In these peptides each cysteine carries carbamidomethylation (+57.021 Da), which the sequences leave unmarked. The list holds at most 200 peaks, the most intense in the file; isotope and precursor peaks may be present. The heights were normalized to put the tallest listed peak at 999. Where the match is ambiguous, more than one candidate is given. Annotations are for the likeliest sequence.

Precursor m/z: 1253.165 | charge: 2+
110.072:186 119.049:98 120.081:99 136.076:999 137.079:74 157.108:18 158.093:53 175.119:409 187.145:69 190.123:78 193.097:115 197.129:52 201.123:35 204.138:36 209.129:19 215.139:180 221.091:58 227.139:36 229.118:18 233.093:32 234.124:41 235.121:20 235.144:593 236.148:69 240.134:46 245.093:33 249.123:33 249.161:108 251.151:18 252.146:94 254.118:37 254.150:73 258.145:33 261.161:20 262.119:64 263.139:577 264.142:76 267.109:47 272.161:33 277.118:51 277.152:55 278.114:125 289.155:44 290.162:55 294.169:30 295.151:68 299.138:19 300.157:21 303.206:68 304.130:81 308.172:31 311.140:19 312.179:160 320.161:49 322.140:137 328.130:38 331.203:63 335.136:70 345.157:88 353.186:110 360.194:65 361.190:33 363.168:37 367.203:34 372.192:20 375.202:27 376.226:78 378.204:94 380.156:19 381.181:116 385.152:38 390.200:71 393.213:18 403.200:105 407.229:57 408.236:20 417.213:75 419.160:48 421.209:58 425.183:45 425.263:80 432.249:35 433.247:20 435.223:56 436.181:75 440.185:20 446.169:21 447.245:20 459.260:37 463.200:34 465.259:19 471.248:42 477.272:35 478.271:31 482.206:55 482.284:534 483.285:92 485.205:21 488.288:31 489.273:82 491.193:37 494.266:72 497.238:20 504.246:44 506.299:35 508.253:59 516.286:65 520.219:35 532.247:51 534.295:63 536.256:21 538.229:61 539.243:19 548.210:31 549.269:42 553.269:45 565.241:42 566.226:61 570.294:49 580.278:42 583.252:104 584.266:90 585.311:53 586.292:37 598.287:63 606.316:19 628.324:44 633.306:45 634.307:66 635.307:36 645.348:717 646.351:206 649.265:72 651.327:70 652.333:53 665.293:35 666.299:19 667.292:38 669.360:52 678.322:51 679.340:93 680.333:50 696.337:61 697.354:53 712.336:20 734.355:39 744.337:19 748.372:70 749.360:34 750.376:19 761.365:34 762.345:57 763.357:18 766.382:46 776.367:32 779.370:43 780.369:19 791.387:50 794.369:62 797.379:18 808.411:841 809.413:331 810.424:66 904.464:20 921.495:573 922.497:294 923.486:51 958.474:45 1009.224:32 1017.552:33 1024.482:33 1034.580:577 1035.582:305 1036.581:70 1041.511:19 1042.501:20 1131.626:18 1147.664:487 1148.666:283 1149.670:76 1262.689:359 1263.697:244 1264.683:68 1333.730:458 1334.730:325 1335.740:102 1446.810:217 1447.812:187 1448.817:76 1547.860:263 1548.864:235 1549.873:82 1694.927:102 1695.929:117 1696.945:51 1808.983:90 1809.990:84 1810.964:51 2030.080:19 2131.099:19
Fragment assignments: 175.119 is y1, 312.179 is y2, 425.263 is y3, 482.284 is y4, 645.348 is y5, 808.411 is y6, 921.495 is y7, 1034.580 is y8, 1147.664 is y9, 1262.689 is y10, 1333.730 is y11, 1446.810 is y12, 1547.860 is y13, 1694.927 is y14, 1808.983 is y15, 263.139 is b2, 376.226 is b3, 477.272 is b4, 534.295 is b5, 697.354 is b6, 958.474 is b8, 157.108 is y1-H2O, 158.093 is y1-NH3, 294.169 is y2-H2O, 295.151 is y2-NH3, 465.259 is y4-NH3, 628.324 is y5-NH3, 791.387 is y6-NH3, 904.464 is y7-NH3, 1017.552 is y8-NH3, 459.260 is b4-H2O, 516.286 is b5-H2O, 679.340 is b6-H2O, 794.369 is b7-NH3, 1041.511 is b9-H2O, 235.144 is a2, 506.299 is a5, 669.360 is a6, 187.145 is LT-CO internal, 193.097 is GY-CO internal, 197.129 is LT-H2O internal, 201.123 is DI-CO internal, 215.139 is LT internal, 221.091 is GY internal, 229.118 is DI internal, 234.124 is NF-CO internal, 249.123 is FT internal, 249.161 is YL-CO internal, 251.151 is LH internal, 254.150 is LTG-H2O internal, 262.119 is NF internal, 272.161 is LTG internal, 277.152 is YL internal, 278.114 is YN internal, 300.157 is LAD internal, 304.130 is TGY-H2O internal, 308.172 is GLH internal, 322.140 is TGY internal, 335.136 is GYN internal, 345.157 is NFT-H2O internal, 360.194 is YLT-H2O internal, 363.168 is NFT internal, 378.204 is YLT internal, 425.183 is YNF internal, 433.247 is FTLA internal, 435.223 is YLTG internal, 436.181 is TGYN internal, 482.206 is GYNF internal, 497.238 is LYYG internal, 110.072 is immonium H, 120.081 is immonium F, 136.076 is immonium Y, 137.079 is immonium Y M+1, 236.148 is a2 M+1, 264.142 is b2 M+1, 483.285 is y4 M+1, 646.351 is y5 M+1, 809.413 is y6 M+1, 922.497 is y7 M+1, 1035.582 is y8 M+1, 1036.581 is y8 M+2, 1148.666 is y9 M+1, 1149.670 is y9 M+2, 1263.697 is y10 M+1, 1334.730 is y11 M+1, 1335.740 is y11 M+2, 1447.812 is y12 M+1, 1448.817 is y12 M+2, 1548.864 is y13 M+1, 1549.873 is y13 M+2, 1695.929 is y14 M+1, 1696.945 is y14 M+2, 1809.990 is y15 M+1
Proposed peptide: VYLTGYNFTLADILLYYGLHR
Chance of being right: 99%
Runners-up: none close
Modified residues: none | Molecular formula: C121H177N27O31 | Intensity explained: 76% | Bond coverage: 19 of 20 | From protein: Eukaryotic translation elongation factor 1 epsilon-1 (EEF1E1, O43324) | Position in protein: 106-126 | Organism: Homo sapiens | Order not fixed by the main ion series: V1-Y2

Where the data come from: Source species: Homo sapiens. Cleavage enzyme: trypsin. Dissociation method: HCD.